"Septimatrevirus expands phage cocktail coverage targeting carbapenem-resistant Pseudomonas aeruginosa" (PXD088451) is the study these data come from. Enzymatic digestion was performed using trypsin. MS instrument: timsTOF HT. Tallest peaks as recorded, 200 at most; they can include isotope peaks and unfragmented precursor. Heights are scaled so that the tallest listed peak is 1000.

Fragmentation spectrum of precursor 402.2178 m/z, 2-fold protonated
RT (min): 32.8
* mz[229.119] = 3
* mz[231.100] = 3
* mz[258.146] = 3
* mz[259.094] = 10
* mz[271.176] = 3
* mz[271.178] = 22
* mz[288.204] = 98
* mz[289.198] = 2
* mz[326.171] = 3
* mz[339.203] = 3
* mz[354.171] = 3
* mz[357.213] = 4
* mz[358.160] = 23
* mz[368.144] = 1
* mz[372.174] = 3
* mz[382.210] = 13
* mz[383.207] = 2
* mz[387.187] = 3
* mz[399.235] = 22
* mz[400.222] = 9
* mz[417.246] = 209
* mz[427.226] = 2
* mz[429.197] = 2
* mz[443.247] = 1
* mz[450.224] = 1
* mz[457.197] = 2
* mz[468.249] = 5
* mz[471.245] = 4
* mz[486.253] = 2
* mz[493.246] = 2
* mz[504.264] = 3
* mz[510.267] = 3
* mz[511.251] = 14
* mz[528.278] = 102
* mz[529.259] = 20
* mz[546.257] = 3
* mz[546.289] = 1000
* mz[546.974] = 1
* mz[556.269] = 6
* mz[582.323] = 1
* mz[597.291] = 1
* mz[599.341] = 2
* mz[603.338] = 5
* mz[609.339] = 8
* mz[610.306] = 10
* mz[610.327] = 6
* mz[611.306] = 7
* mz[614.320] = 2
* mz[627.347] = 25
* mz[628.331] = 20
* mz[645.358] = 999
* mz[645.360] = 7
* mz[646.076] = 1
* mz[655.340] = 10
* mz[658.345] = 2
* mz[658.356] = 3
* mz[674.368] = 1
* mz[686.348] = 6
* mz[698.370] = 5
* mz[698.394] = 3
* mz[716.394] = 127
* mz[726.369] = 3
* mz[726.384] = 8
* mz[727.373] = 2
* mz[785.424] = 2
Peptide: SAVEELR
P(correct): 0.99
Calculated monoisotopic mass: 802.4185 Da | Error: +3.2 ppm | Share of listed intensity explained: 94% | Bonds covered: 5 of 6 | Protein match: Virion protein (A0A6M4B745) | Protein positions: 215-221 | Residues the ladder does not order: L6-R7
Peaks accounted for:
internal VE 229.119
internal EE-CO 231.100
b3+ 258.146
internal EE 259.094
y2-NH3+ 271.178
y2+ 288.204
internal VEE 358.160
internal EEL 372.174
b4+ 387.187
y3-H2O+ 399.235
y3-NH3+ 400.222
y3+ 417.246
internal AVEE 429.197
internal VEEL 471.245
y4-H2O+ 528.278
y4-NH3+ 529.259
y4+ 546.289
y5-H2O+ 627.347
y5-NH3+ 628.331
y5+ 645.358
y6+ 716.394